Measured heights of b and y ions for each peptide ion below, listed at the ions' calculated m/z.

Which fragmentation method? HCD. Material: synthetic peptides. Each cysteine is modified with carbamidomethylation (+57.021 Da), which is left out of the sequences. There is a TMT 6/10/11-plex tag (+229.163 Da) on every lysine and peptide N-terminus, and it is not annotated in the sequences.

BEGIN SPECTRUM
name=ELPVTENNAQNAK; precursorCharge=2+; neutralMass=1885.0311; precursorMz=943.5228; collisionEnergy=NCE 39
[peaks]
x=359.213, intensity=100, annotation=b1
x=376.276, intensity=22, annotation=y1
x=447.313, intensity=15, annotation=y2
x=472.297, intensity=46, annotation=b2
x=561.356, intensity=13, annotation=y3
x=569.350, intensity=8, annotation=b3
x=668.418, intensity=9, annotation=b4
x=689.414, intensity=7, annotation=y4
x=760.451, intensity=6, annotation=y5
x=769.466, intensity=3, annotation=b5
x=874.494, intensity=4, annotation=y6
x=898.508, intensity=3, annotation=b6
x=988.537, intensity=5, annotation=y7
x=1012.551, intensity=2, annotation=b7
x=1117.580, intensity=3, annotation=y8
x=1126.594, intensity=3, annotation=b8
x=1197.631, intensity=2, annotation=b9
x=1218.628, intensity=5, annotation=y9
x=1317.696, intensity=1, annotation=y10
x=1325.690, intensity=1, annotation=b10
x=1414.749, intensity=6, annotation=y11
END SPECTRUM

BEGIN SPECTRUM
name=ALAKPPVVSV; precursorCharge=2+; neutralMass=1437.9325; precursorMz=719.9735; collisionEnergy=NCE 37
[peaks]
x=205.118, intensity=5, annotation=y2
x=301.207, intensity=28, annotation=b1
x=304.187, intensity=1, annotation=y3
x=414.291, intensity=21, annotation=b2
x=470.323, intensity=13, annotation=b5^2+
x=485.328, intensity=20, annotation=b3
x=500.308, intensity=3, annotation=y5
x=518.850, intensity=1, annotation=b6^2+
x=568.384, intensity=100, annotation=b7^2+
x=569.873, intensity=2, annotation=y9^2+
x=597.361, intensity=60, annotation=y6
x=617.918, intensity=46, annotation=b8^2+
x=661.434, intensity=16, annotation=b9^2+
x=842.586, intensity=19, annotation=b4
x=954.619, intensity=5, annotation=y7
x=1025.656, intensity=4, annotation=y8
x=1138.740, intensity=3, annotation=y9
END SPECTRUM

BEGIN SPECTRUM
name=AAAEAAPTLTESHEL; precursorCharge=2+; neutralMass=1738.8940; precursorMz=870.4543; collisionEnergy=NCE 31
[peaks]
x=301.207, intensity=13, annotation=b1
x=372.244, intensity=14, annotation=b2
x=398.203, intensity=36, annotation=y3
x=443.282, intensity=8, annotation=b3
x=485.235, intensity=20, annotation=y4
x=572.324, intensity=22, annotation=b4
x=614.278, intensity=7, annotation=y5
x=643.361, intensity=37, annotation=b5
x=714.398, intensity=100, annotation=b6
x=740.386, intensity=17, annotation=b13^2+
x=804.907, intensity=66, annotation=b14^2+
x=912.499, intensity=17, annotation=b8
x=1025.583, intensity=13, annotation=b9
x=1026.510, intensity=13, annotation=y9
x=1126.631, intensity=11, annotation=b10
x=1255.673, intensity=21, annotation=b11
x=1342.705, intensity=27, annotation=b12
END SPECTRUM

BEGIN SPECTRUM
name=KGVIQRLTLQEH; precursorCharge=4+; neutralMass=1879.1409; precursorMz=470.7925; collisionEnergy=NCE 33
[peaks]
x=156.077, intensity=76, annotation=y1
x=285.119, intensity=6, annotation=y2
x=294.218, intensity=3, annotation=b1^2+
x=322.728, intensity=3, annotation=b2^2+
x=372.263, intensity=13, annotation=b3^2+
x=380.925, intensity=9, annotation=b6^3+
x=413.178, intensity=2, annotation=y3
x=418.620, intensity=1, annotation=b7^3+
x=428.805, intensity=13, annotation=b4^2+
x=452.303, intensity=9, annotation=b8^3+
x=489.997, intensity=13, annotation=b9^3+
x=492.834, intensity=4, annotation=b5^2+
x=526.262, intensity=3, annotation=y4
x=532.684, intensity=67, annotation=b10^3+
x=575.698, intensity=100, annotation=b11^3+
x=627.310, intensity=4, annotation=y5
x=677.950, intensity=3, annotation=b8^2+
x=734.492, intensity=6, annotation=b9^2+
x=740.394, intensity=2, annotation=y6
x=743.518, intensity=1, annotation=b3
x=798.522, intensity=9, annotation=b10^2+
END SPECTRUM

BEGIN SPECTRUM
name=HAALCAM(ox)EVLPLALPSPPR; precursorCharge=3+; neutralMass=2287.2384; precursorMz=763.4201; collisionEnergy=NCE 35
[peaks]
x=175.119, intensity=9, annotation=y1
x=255.155, intensity=3, annotation=b3^2+
x=311.697, intensity=6, annotation=b4^2+
x=367.229, intensity=5, annotation=b1
x=369.224, intensity=5, annotation=y3
x=391.713, intensity=16, annotation=b5^2+
x=427.231, intensity=35, annotation=b6^2+
x=438.266, intensity=8, annotation=b2
x=456.257, intensity=2, annotation=y4
x=474.287, intensity=2, annotation=y9^2+
x=500.749, intensity=34, annotation=b7^2+
x=509.303, intensity=16, annotation=b3
x=553.309, intensity=33, annotation=y5
x=565.270, intensity=46, annotation=b8^2+
x=614.804, intensity=8, annotation=b9^2+
x=622.387, intensity=22, annotation=b4
x=666.393, intensity=9, annotation=y6
x=671.346, intensity=1, annotation=b10^2+
x=737.430, intensity=14, annotation=y7
x=782.418, intensity=16, annotation=b5
x=850.515, intensity=5, annotation=y8
x=853.455, intensity=18, annotation=b6
x=947.567, intensity=100, annotation=y9
x=1000.491, intensity=4, annotation=b7
x=1060.651, intensity=22, annotation=y10
x=1129.533, intensity=6, annotation=b8
x=1159.720, intensity=5, annotation=y11
x=1228.602, intensity=5, annotation=b9
x=1288.762, intensity=4, annotation=y12
x=1341.686, intensity=4, annotation=b10
END SPECTRUM

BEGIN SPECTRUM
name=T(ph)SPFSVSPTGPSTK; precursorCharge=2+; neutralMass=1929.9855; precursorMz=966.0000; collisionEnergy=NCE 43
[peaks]
x=376.276, intensity=100, annotation=y1
x=411.184, intensity=32, annotation=b1
x=458.769, intensity=2, annotation=y7^2+
x=477.323, intensity=43, annotation=y2
x=498.216, intensity=7, annotation=b2
x=564.355, intensity=9, annotation=y3
x=661.408, intensity=60, annotation=y4
x=718.430, intensity=65, annotation=y5
x=742.337, intensity=2, annotation=b4
x=819.477, intensity=18, annotation=y6
x=916.530, intensity=50, annotation=y7
x=1003.562, intensity=27, annotation=y8
x=1102.631, intensity=3, annotation=y9
x=1189.663, intensity=4, annotation=y10
x=1433.784, intensity=2, annotation=y12
END SPECTRUM

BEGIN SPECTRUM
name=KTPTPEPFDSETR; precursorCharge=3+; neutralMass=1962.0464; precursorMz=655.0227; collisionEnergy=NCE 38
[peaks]
x=175.119, intensity=38, annotation=y1
x=276.167, intensity=100, annotation=y2
x=294.218, intensity=21, annotation=b1^2+
x=344.742, intensity=45, annotation=b2^2+
x=393.268, intensity=2, annotation=b3^2+
x=405.209, intensity=4, annotation=y3
x=426.198, intensity=9, annotation=y7^2+
x=443.792, intensity=73, annotation=b4^2+
x=492.241, intensity=97, annotation=y4
x=556.839, intensity=57, annotation=b6^2+
x=587.428, intensity=22, annotation=b1
x=589.770, intensity=1, annotation=y10^2+
x=605.366, intensity=8, annotation=b7^2+
x=607.268, intensity=14, annotation=y5
x=678.900, intensity=5, annotation=b8^2+
x=688.476, intensity=16, annotation=b2
x=736.414, intensity=18, annotation=b9^2+
x=754.337, intensity=11, annotation=y6
x=779.930, intensity=5, annotation=b10^2+
x=844.451, intensity=4, annotation=b11^2+
x=851.389, intensity=59, annotation=y7
x=886.576, intensity=11, annotation=b4
x=894.975, intensity=6, annotation=b12^2+
x=980.432, intensity=4, annotation=y8
x=1077.485, intensity=27, annotation=y9
x=1112.672, intensity=7, annotation=b6
x=1178.532, intensity=3, annotation=y10
x=1275.585, intensity=9, annotation=y11
x=1376.633, intensity=3, annotation=y12
END SPECTRUM

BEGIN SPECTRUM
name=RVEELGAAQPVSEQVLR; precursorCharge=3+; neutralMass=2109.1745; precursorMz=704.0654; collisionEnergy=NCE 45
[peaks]
x=175.119, intensity=69, annotation=y1
x=193.639, intensity=11, annotation=b1^2+
x=194.139, intensity=1, annotation=y3^2+
x=243.174, intensity=1, annotation=b2^2+
x=288.203, intensity=16, annotation=y2
x=307.695, intensity=29, annotation=b3^2+
x=372.216, intensity=58, annotation=b4^2+
x=386.271, intensity=19, annotation=b1
x=387.271, intensity=15, annotation=y3
x=428.758, intensity=22, annotation=b5^2+
x=457.269, intensity=100, annotation=b6^2+
x=485.340, intensity=3, annotation=b2
x=492.787, intensity=58, annotation=b7^2+
x=515.330, intensity=28, annotation=y4
x=528.306, intensity=17, annotation=b8^2+
x=592.335, intensity=13, annotation=b9^2+
x=614.382, intensity=14, annotation=b3
x=644.373, intensity=9, annotation=y5
x=731.405, intensity=46, annotation=y6
x=743.425, intensity=20, annotation=b4
x=798.433, intensity=1, annotation=b13^2+
x=830.473, intensity=20, annotation=y7
x=856.509, intensity=5, annotation=b5
x=913.530, intensity=27, annotation=b6
x=927.526, intensity=45, annotation=y8
x=968.539, intensity=4, annotation=b16^2+
x=984.568, intensity=17, annotation=b7
x=1055.605, intensity=13, annotation=b8
x=1126.621, intensity=1, annotation=y10
x=1183.663, intensity=3, annotation=b9
END SPECTRUM

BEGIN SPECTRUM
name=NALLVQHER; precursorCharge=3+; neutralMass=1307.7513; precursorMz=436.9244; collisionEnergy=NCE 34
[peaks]
x=175.119, intensity=32, annotation=y1
x=221.114, intensity=7, annotation=y3^2+
x=285.143, intensity=2, annotation=y4^2+
x=304.162, intensity=11, annotation=y2
x=334.677, intensity=6, annotation=y5^2+
x=344.213, intensity=13, annotation=b1
x=415.250, intensity=92, annotation=b2
x=441.220, intensity=43, annotation=y3
x=528.334, intensity=100, annotation=b3
x=569.279, intensity=58, annotation=y4
x=641.418, intensity=77, annotation=b4
x=668.347, intensity=41, annotation=y5
x=740.487, intensity=8, annotation=b5
x=781.432, intensity=13, annotation=y6
x=868.545, intensity=3, annotation=b6
END SPECTRUM

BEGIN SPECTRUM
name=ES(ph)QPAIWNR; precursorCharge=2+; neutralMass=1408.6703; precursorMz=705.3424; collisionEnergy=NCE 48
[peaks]
x=175.119, intensity=100, annotation=y1
x=289.162, intensity=21, annotation=y2
x=359.213, intensity=78, annotation=b1
x=475.241, intensity=23, annotation=y3
x=588.325, intensity=10, annotation=y4
x=654.270, intensity=3, annotation=b3
x=659.362, intensity=6, annotation=y5
x=756.415, intensity=23, annotation=y6
x=822.360, intensity=4, annotation=b5
x=884.474, intensity=4, annotation=y7
END SPECTRUM

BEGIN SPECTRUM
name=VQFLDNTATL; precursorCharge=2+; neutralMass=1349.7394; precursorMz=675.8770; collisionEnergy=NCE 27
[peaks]
x=132.102, intensity=6, annotation=y1
x=233.150, intensity=100, annotation=y2
x=304.187, intensity=6, annotation=y3
x=329.239, intensity=6, annotation=b1
x=405.234, intensity=2, annotation=y4
x=457.297, intensity=12, annotation=b2
x=604.366, intensity=22, annotation=b3
x=717.450, intensity=43, annotation=b4
x=832.477, intensity=45, annotation=b5
x=946.520, intensity=37, annotation=b6
x=1047.567, intensity=41, annotation=b7
x=1118.604, intensity=76, annotation=b8
x=1219.652, intensity=2, annotation=b9
END SPECTRUM

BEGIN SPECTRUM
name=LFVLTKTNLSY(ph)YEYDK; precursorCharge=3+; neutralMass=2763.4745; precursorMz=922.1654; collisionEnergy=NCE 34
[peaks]
x=343.254, intensity=52, annotation=b1
x=376.276, intensity=100, annotation=y1
x=490.323, intensity=27, annotation=b2
x=491.303, intensity=18, annotation=y2
x=580.894, intensity=20, annotation=b6^2+
x=589.391, intensity=25, annotation=b3
x=631.418, intensity=16, annotation=b7^2+
x=654.366, intensity=21, annotation=y3
x=688.439, intensity=47, annotation=b8^2+
x=702.475, intensity=15, annotation=b4
x=744.981, intensity=31, annotation=b9^2+
x=783.409, intensity=15, annotation=y4
x=788.497, intensity=23, annotation=b10^2+
x=803.523, intensity=6, annotation=b5
x=946.472, intensity=14, annotation=y5
x=981.487, intensity=4, annotation=y11^2+
x=991.544, intensity=7, annotation=b12^2+
x=1032.011, intensity=8, annotation=y12^2+
x=1056.065, intensity=13, annotation=b13^2+
x=1088.553, intensity=8, annotation=y13^2+
x=1137.597, intensity=5, annotation=b14^2+
x=1138.087, intensity=9, annotation=y14^2+
x=1189.502, intensity=5, annotation=y6
x=1195.110, intensity=20, annotation=b15^2+
x=1211.621, intensity=14, annotation=y15^2+
x=1276.534, intensity=7, annotation=y7
x=1389.618, intensity=4, annotation=y8
x=1604.708, intensity=2, annotation=y10
END SPECTRUM

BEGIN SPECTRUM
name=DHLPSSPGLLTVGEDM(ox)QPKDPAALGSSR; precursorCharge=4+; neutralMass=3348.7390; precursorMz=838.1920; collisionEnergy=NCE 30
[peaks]
x=175.119, intensity=3, annotation=y1
x=298.174, intensity=5, annotation=b3^2+
x=345.197, intensity=3, annotation=b1
x=346.700, intensity=4, annotation=b4^2+
x=349.183, intensity=1, annotation=y3
x=379.711, intensity=1, annotation=y8^2+
x=390.216, intensity=4, annotation=b5^2+
x=406.204, intensity=6, annotation=y4
x=433.732, intensity=10, annotation=b6^2+
x=482.256, intensity=18, annotation=b2
x=510.769, intensity=67, annotation=b8^2+
x=519.289, intensity=4, annotation=y5
x=567.311, intensity=63, annotation=b9^2+
x=590.326, intensity=4, annotation=y6
x=595.340, intensity=59, annotation=b3
x=615.854, intensity=1, annotation=y10^2+
x=623.853, intensity=34, annotation=b10^2+
x=635.318, intensity=1, annotation=y16^3+
x=661.363, intensity=1, annotation=y7
x=664.380, intensity=27, annotation=y11^2+
x=668.340, intensity=4, annotation=y17^3+
x=674.377, intensity=17, annotation=b11^2+
x=692.393, intensity=2, annotation=b4
x=702.023, intensity=2, annotation=y18^3+
x=723.911, intensity=2, annotation=b12^2+
x=728.409, intensity=5, annotation=y12^2+
x=739.718, intensity=2, annotation=y19^3+
x=752.422, intensity=4, annotation=b13^2+
x=758.416, intensity=60, annotation=y8
x=779.425, intensity=9, annotation=b5
x=801.927, intensity=18, annotation=y13^2+
x=826.442, intensity=2, annotation=b19^3+
x=828.770, intensity=14, annotation=y22^3+
x=857.781, intensity=2, annotation=y23^3+
x=859.441, intensity=12, annotation=y14^2+
x=866.457, intensity=29, annotation=b6
x=873.442, intensity=3, annotation=y9
x=874.457, intensity=3, annotation=b15^2+
x=919.143, intensity=5, annotation=y25^3+
x=923.962, intensity=12, annotation=y15^2+
x=947.975, intensity=2, annotation=b16^2+
x=952.473, intensity=100, annotation=y16^2+
x=1002.007, intensity=42, annotation=y17^2+
x=1002.524, intensity=33, annotation=y27^3+
x=1012.004, intensity=2, annotation=b17^2+
x=1020.531, intensity=32, annotation=b8
x=1052.531, intensity=75, annotation=y18^2+
x=1109.073, intensity=31, annotation=y19^2+
x=1133.615, intensity=13, annotation=b9
x=1165.615, intensity=4, annotation=y20^2+
x=1194.125, intensity=8, annotation=y21^2+
x=1242.652, intensity=14, annotation=y22^2+
x=1246.699, intensity=6, annotation=b10
x=1286.168, intensity=2, annotation=y23^2+
x=1327.753, intensity=4, annotation=y11
x=1378.210, intensity=1, annotation=y25^2+
END SPECTRUM